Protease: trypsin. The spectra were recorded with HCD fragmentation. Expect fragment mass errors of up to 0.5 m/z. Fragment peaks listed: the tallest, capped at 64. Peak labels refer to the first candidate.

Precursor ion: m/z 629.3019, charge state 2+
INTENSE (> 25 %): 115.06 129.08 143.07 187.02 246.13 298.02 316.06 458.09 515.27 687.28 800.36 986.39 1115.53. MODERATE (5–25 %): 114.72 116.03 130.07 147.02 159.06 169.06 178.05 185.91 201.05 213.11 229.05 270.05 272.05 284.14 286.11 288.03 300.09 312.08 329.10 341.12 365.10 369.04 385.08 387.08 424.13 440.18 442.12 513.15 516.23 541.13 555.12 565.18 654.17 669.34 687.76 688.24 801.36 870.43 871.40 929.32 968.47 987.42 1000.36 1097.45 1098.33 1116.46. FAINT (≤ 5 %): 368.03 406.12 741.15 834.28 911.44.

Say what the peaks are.
a1 115.06
y1-H2O 129.08
b1 143.07
y1 147.02
y2-NH3 229.05
y2 246.13
b2 272.05
b3-NH3 312.08
y6 2+ 316.06
b3 329.10
b4 458.09
y5 515.27
y5 iso1 516.23
y7-H2O 669.34
y7 687.28
y8 800.36
y8 iso1 801.36
y9-H2O 911.44
y9 929.32
y10-H2O 968.47
y10 986.39
y10 iso1 987.42
y11-H2O 1097.45
y11-H2O iso1 1098.33
y11 1115.53
y11 iso1 1116.46

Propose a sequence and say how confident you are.
1. [Carbamyl]-VEGELGDGPDVK [highly likely]